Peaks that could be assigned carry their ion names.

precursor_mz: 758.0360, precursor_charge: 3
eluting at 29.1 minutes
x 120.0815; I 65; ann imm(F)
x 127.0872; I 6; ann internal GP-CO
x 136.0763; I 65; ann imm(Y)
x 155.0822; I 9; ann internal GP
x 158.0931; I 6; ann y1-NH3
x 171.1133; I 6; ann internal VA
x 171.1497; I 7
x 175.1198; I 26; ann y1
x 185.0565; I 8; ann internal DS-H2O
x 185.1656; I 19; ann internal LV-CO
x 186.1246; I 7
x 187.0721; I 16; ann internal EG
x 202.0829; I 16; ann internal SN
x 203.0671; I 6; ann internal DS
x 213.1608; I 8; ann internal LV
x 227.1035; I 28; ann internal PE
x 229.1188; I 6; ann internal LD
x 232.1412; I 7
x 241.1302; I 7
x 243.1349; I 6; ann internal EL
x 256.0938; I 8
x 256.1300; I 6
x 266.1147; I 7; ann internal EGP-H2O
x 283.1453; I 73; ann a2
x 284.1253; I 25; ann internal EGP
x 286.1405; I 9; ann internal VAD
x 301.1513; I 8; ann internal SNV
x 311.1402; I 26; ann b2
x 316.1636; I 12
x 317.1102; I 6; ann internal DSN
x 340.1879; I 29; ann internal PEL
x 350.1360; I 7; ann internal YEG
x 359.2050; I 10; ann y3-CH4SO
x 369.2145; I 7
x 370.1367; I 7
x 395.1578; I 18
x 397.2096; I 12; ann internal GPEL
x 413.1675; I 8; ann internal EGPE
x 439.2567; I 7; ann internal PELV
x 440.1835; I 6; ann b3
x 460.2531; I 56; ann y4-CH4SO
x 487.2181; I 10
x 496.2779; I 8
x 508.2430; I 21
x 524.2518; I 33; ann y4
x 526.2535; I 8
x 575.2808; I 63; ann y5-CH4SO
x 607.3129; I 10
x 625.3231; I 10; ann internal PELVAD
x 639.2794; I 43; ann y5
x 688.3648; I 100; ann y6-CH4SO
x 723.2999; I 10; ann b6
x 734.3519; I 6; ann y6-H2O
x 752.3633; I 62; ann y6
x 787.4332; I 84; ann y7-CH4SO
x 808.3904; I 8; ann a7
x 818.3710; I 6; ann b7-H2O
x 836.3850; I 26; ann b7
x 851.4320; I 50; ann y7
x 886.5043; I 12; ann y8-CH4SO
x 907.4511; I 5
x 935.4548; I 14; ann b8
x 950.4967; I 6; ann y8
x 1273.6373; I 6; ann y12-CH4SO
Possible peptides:
1. FYEGPELVADSNVVLDTTM[Oxidation]R: 99%
Modifications: oxidation on M19
Formula: C99H154N24O35S
Calculated mass: 2271.0729 Da
Precursor mass error: +5.8 ppm
Matched intensity: 88%
Bond coverage: 11 of 19
Protein: Cartilage oligomeric matrix protein (COMP, P49747)
Protein's organism: Homo sapiens
Precursor neutral mass: 2271.086 Da

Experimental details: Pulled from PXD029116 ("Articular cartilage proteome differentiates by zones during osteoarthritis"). In terms of species, the sample is from Homo sapiens. Recorded for this sample: material: articular cartilage; extract: superficial zone. Protease used: trypsin. Instrument = Q Exactive.